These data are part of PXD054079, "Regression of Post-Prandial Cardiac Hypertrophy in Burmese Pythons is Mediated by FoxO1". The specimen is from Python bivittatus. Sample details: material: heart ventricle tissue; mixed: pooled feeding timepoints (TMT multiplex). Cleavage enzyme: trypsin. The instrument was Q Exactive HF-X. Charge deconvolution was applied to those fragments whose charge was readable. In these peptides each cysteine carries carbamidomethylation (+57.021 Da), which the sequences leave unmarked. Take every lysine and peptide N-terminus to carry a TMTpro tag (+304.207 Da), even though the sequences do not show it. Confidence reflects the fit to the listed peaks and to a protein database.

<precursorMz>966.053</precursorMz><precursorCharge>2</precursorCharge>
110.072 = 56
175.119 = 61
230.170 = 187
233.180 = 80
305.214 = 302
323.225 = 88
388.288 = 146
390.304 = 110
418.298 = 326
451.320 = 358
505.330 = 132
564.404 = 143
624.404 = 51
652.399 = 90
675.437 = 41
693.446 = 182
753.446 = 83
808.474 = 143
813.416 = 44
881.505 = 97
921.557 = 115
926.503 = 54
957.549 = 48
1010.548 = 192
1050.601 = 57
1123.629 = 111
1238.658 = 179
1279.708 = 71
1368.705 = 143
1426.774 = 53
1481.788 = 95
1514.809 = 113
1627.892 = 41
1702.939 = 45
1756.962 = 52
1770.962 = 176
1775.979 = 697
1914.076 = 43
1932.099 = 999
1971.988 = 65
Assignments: 451.320 -> y1, 564.404 -> y2, 693.446 -> y3, 808.474 -> y4, 921.557 -> y5, 1050.601 -> y6, 1279.708 -> y8, 1426.774 -> y9, 418.298 -> b1, 505.330 -> b2, 652.399 -> b3, 753.446 -> b4, 881.505 -> b5, 1010.548 -> b6, 1123.629 -> b7, 1238.658 -> b8, 675.437 -> y3-H2O, 390.304 -> a1, 624.404 -> a3, 305.214 -> whole tag
Suggested sequence: LSFTQQ[Deamidated]IDELK 99%
PTMs: deamidation on Q6 | Molecular formula: C75[13C]14H145N15[15N]4O27 | Theoretical neutral mass: 1930.0908 Da | Intensity explained: 47% | Bonds covered: 10 of 10 | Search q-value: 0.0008 | Species: Python bivittatus | Residues whose order the peaks leave open: none